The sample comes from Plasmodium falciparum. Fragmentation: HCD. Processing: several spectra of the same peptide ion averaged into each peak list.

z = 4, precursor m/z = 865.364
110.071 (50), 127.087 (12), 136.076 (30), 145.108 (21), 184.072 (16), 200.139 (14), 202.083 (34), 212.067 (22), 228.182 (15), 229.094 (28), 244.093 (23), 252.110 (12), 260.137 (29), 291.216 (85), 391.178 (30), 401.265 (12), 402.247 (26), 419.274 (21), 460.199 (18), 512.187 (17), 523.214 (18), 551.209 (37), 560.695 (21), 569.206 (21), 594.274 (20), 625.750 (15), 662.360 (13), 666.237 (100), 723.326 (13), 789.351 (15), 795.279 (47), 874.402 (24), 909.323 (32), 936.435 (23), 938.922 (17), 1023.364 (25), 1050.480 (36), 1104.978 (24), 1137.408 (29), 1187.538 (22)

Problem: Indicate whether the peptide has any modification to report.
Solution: The answer is yes: an iTRAQ 4-plex tag on the N-terminus, carbamidomethylation on C3, carbamidomethylation on C21 and an iTRAQ 4-plex tag on K26.

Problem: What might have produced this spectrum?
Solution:
* [iTRAQ4plex]-DMC[Carbamidomethyl]DENNNISNMEGIDQFHNC[Carbamidomethyl]NNEQK[iTRAQ4plex] | near certain

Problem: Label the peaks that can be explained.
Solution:
110.071 Imm-H
145.108 tag ion
184.072 int(SN-H2O)
202.083 int(SN)
229.094 int(NN)
244.093 int(EN)
252.110 int(HN)
260.137 b1
291.216 y1
391.178 b2
401.265 y2-H2O
402.247 y2-NH3
419.274 y2
523.214 a3
551.209 b3
594.274 y8²⁺
662.360 y4
666.237 b4
723.326 y10-NH3²⁺
789.351 y11²⁺
795.279 b5
874.402 y13²⁺
909.323 b6
936.435 y6
938.922 y14²⁺
1023.364 b7
1050.480 y7
1104.978 y17²⁺
1137.408 b8
1187.538 y8

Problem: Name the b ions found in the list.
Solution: b1, b2, b3, b4, b5, b6, b7 and b8.

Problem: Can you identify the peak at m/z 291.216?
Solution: The ion y1 accounts for m/z 291.216: the last residue (K), charge 1+.

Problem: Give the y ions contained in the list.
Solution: y1, y2, y4, y6, y7, y8, y11, y13, y14 and y17.